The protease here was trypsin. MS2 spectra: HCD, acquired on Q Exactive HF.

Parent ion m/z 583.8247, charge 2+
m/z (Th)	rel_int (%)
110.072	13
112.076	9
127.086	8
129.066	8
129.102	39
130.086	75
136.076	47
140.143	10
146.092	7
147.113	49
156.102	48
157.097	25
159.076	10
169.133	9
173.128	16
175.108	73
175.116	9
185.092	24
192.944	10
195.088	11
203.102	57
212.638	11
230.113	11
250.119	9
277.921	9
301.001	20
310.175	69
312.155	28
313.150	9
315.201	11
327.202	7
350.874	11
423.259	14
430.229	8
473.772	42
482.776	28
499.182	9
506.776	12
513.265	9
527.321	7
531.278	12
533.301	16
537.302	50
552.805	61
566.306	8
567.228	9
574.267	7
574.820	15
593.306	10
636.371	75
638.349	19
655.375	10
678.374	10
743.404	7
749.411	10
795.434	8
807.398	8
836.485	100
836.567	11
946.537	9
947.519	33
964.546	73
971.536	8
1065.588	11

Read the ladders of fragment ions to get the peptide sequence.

The precursor, m/z 583.8247 with charge state 2+, has neutral mass 1165.635 Da.

For the y series, read from the C-terminus and start from water plus a proton (19.018):
y1 147.113: +128.095 = K
y2 310.175: +163.062 = Y
y3 423.259: +113.084 = L/I
y4 537.302: +114.043 = N
y5 636.371: +99.069 = V
y? 836.485: +200.114 = a gap, perhaps L/I + S, or T + V
y? 964.546: +128.061 = Q
y? 1065.588: +101.042 = T
Going from the last y ion to the whole peptide (MH+): 101.05 = T

The b ladder begins at 1.007 (a proton) and is read from the N-terminus:
b2 203.102: +202.095 = a gap, perhaps A + M, or C + V, or T + T
b? 531.278: +328.176 = an open gap

From these steps alone: TTQ{200.114}VNLYK. L = Leu or Ile.

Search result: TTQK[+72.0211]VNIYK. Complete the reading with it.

- K[+72.0211]: calculated 200.116, observed 200.114
Its calculated mass is 1165.634 Da, and the precursor gives 1165.635.

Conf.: strong, 90%
Assignments:
129.102: y1-H2O
130.086: y1-NH3
136.076: imm(Y)
147.113: y1
175.108: a2
185.092: b2-H2O
203.102: b2
230.113: int TQ
310.175: y2
313.150: b3-H2O
327.202: int VNI
423.259: y3
430.229: int TQK[+72.0211]
482.776: y7^2
513.265: b4-H2O
527.321: int K[+72.0211]VNI
531.278: b4
533.301: y8^2
537.302: y4
574.820: precursor-H2O^2
636.371: y5
836.485: y6
947.519: y7-NH3
964.546: y7
1065.588: y8